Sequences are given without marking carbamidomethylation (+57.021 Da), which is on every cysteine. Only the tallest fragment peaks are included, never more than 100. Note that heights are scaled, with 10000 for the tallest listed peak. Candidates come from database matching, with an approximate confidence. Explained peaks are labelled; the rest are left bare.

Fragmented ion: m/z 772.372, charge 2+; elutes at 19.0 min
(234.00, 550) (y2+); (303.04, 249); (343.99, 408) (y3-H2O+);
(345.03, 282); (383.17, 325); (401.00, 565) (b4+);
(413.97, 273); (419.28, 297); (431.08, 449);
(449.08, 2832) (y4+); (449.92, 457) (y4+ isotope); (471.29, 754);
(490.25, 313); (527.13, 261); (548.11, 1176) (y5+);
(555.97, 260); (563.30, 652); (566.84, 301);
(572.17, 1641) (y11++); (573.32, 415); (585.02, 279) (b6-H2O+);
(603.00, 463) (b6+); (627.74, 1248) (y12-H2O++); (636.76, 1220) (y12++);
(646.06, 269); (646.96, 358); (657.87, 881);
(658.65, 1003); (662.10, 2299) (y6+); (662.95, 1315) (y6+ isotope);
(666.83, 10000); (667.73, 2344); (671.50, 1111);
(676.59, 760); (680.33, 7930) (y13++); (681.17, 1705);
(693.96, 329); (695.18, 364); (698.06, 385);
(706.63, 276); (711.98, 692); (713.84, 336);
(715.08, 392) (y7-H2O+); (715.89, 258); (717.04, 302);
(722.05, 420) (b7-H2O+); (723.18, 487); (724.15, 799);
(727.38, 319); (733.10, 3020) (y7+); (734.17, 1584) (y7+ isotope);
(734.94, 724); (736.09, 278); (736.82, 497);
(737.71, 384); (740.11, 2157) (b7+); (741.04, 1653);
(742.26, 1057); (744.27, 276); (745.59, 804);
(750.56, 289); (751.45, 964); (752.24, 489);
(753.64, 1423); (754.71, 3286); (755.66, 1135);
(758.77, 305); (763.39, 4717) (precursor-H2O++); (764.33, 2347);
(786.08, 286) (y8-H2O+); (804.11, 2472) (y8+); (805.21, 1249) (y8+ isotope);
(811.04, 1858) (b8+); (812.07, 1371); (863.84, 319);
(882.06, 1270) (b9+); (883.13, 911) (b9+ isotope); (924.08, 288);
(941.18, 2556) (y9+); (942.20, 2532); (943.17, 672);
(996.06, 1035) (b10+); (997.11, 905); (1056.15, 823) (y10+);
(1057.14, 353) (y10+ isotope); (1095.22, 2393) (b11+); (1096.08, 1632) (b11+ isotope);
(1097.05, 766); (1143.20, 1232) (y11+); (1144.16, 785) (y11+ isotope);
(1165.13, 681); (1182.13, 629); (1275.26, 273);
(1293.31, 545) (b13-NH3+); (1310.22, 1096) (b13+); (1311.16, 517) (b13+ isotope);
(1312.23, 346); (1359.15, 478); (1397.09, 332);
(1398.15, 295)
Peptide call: ALSESDHAANVSQSK
Reliability: almost certain
Mods: none | Theoretical neutral mass: 1542.7274 Da | Share of listed intensity explained: 51% | Cleavages seen: 11 of 14 | Neutral mass: 1542.729 Da

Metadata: Proteolytic enzyme: trypsin. Peptides were fragmented with CID. The fragment scans are low resolution (about ±0.5 m/z).